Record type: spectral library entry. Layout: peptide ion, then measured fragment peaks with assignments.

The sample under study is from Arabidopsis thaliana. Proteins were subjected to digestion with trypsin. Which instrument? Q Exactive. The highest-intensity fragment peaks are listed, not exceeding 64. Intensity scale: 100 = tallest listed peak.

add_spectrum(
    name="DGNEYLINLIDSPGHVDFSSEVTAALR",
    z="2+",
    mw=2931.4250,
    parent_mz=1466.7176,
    peak_mz=[175.119, 213.087, 287.099, 288.202, 341.218, 359.240, 386.137, 404.148, 416.141, 430.276, 460.241, 531.324, 533.203, 551.214, 562.179, 579.201, 630.395, 647.264, 664.295, 675.261, 692.286, 760.343, 788.345, 793.393, 805.368, 836.918, 846.468, 885.370, 902.387, 919.409, 933.506, 998.488, 1008.527, 1015.473, 1032.494, 1064.537, 1080.568, 1121.074, 1128.556, 1145.576, 1195.592, 1250.636, 1259.145, 1260.622, 1278.610, 1294.661, 1323.138, 1347.653, 1372.647, 1395.699, 1409.205, 1431.719, 1449.195, 1457.707, 1488.746, 1525.768, 1585.793, 1638.755, 1672.823, 1737.846, 1792.812, 1852.879, 1900.936, 2014.000],
    I=[11, 3, 3, 4, 5, 7, 8, 4, 7, 5, 13, 10, 12, 6, 6, 9, 7, 5, 7, 13, 27, 4, 10, 4, 15, 5, 5, 4, 8, 10, 10, 5, 3, 9, 30, 31, 27, 18, 8, 7, 32, 4, 16, 8, 3, 20, 10, 4, 4, 3, 44, 13, 17, 100, 15, 10, 90, 8, 83, 14, 12, 13, 46, 26],
    label=["y1", "", "b3", "y2", "internal-LIN", "y3", "", "", "b4", "y4", "", "y5", "", "", "b5-17", "b5", "y6", "", "a6", "b6-17", "b6", "", "b7-17", "y15^2+", "b7", "y16^2+", "y8", "", "b8-17", "b8", "y9", "", "", "b9-17", "b9", "y20^2+", "y10", "y21^2+", "b10-17", "b10", "y11", "y23-17^2+", "y23^2+", "b11", "b24-18^2+", "y12", "b25^2+", "b12", "", "", "y26^2+", "y13", "", "parent-18^2+", "y14", "", "y15", "b15", "y16", "b16", "", "b17", "y18", "y19"]
)
Estimated probability: 0.99

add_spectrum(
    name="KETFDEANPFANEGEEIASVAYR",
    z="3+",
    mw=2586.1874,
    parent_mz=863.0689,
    peak_mz=[159.084, 173.111, 175.119, 186.087, 187.071, 217.134, 219.149, 240.135, 244.092, 245.074, 245.127, 258.133, 259.090, 315.130, 316.113, 316.166, 338.181, 409.220, 418.262, 430.156, 430.209, 468.210, 508.290, 516.732, 559.258, 567.756, 590.270, 595.319, 621.289, 625.788, 666.356, 717.315, 726.858, 728.282, 747.330, 750.328, 779.440, 803.354, 821.362, 826.897, 840.359, 857.374, 874.360, 890.473, 900.382, 908.482, 918.377, 927.389, 935.408, 1006.532, 1037.520, 1076.523, 1094.545, 1132.603, 1179.527, 1205.571, 1223.584, 1233.571, 1250.568, 1337.630, 1364.620, 1391.660, 1408.668, 1493.642],
    I=[4, 5, 14, 6, 4, 19, 4, 6, 11, 4, 8, 7, 4, 4, 5, 8, 9, 25, 4, 4, 7, 7, 11, 13, 4, 5, 4, 46, 9, 8, 89, 4, 7, 4, 20, 7, 47, 4, 23, 22, 6, 4, 8, 4, 7, 54, 18, 5, 100, 6, 26, 7, 94, 4, 20, 11, 27, 6, 33, 45, 5, 5, 37, 8],
    label=["", "", "y1", "internal-AN", "internal-EG", "internal-PF-28", "", "b2-18", "internal-NE", "internal-DE", "internal-PF", "", "internal-EE", "internal-EAN", "internal-DEA", "internal-PFA", "y2", "y3", "", "internal-DEAN", "internal-ANPF", "b8^2+", "y4", "b9^2+", "", "", "b10^2+", "y5", "b5", "b11^2+", "y6", "", "", "", "b13^2+", "b6", "y7", "b7-18", "b7", "y15^2+", "b15^2+", "", "", "y8-18", "", "y8", "b8-17", "", "b8", "", "y9", "", "y10", "", "b10", "y11-18", "y11", "", "b11", "y12", "b12", "", "y13", "b13"]
)
Estimated probability: 0.99